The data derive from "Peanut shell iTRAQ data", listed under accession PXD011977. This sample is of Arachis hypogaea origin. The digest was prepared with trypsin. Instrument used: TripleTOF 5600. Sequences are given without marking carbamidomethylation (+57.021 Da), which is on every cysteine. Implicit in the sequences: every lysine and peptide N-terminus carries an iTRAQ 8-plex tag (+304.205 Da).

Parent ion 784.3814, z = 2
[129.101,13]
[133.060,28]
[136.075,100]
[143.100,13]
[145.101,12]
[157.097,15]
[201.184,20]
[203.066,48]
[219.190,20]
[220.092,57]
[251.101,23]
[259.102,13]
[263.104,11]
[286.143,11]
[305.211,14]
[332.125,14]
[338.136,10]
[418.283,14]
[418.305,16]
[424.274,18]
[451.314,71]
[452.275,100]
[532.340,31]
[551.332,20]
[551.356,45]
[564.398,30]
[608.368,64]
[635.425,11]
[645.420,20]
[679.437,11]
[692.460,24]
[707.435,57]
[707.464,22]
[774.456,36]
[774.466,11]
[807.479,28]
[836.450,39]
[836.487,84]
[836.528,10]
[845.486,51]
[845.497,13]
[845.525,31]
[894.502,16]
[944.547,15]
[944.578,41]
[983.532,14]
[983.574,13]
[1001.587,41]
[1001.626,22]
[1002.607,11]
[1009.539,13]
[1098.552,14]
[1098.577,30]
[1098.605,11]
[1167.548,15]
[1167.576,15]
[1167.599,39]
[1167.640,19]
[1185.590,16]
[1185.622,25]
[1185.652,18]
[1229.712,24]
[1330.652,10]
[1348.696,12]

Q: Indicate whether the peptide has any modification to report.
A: No reportable modification.

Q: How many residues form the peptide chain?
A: The peptide is 11 residues long.

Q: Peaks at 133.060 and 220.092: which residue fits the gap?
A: The residue mass of serine (S) is 87.032, which matches the gap of 87.032.

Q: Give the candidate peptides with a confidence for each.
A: FVGVEFDSYSN
How sure: almost certain
Competing matches: n/a

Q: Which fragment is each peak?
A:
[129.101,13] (int. VG-CO)
[133.060,28] (y1)
[136.075,100] (immonium Y)
[143.100,13] (?)
[145.101,12] (?)
[157.097,15] (int. VG)
[201.184,20] (?)
[203.066,48] (y2-NH3)
[219.190,20] (?)
[220.092,57] (y2)
[251.101,23] (int. SY)
[259.102,13] (?)
[263.104,11] (?)
[286.143,11] (?)
[305.211,14] (tag ion)
[332.125,14] (?)
[338.136,10] (int. SYS)
[418.283,14] (?)
[418.305,16] (?)
[424.274,18] (?)
[451.314,71] (?)
[452.275,100] (b1)
[532.340,31] (?)
[551.332,20] (?)
[551.356,45] (b2)
[564.398,30] (?)
[608.368,64] (b3)
[635.425,11] (?)
[645.420,20] (?)
[679.437,11] (a4)
[692.460,24] (?)
[707.435,57] (b4)
[707.464,22] (?)
[774.456,36] (?)
[774.466,11] (?)
[807.479,28] (?)
[836.450,39] (?)
[836.487,84] (b5)
[836.528,10] (?)
[845.486,51] (?)
[845.497,13] (?)
[845.525,31] (?)
[894.502,16] (?)
[944.547,15] (?)
[944.578,41] (?)
[983.532,14] (b6)
[983.574,13] (?)
[1001.587,41] (?)
[1001.626,22] (?)
[1002.607,11] (?)
[1009.539,13] (?)
[1098.552,14] (?)
[1098.577,30] (b7)
[1098.605,11] (?)
[1167.548,15] (?)
[1167.576,15] (?)
[1167.599,39] (b8-H2O)
[1167.640,19] (?)
[1185.590,16] (?)
[1185.622,25] (b8)
[1185.652,18] (?)
[1229.712,24] (?)
[1330.652,10] (b9-H2O)
[1348.696,12] (b9)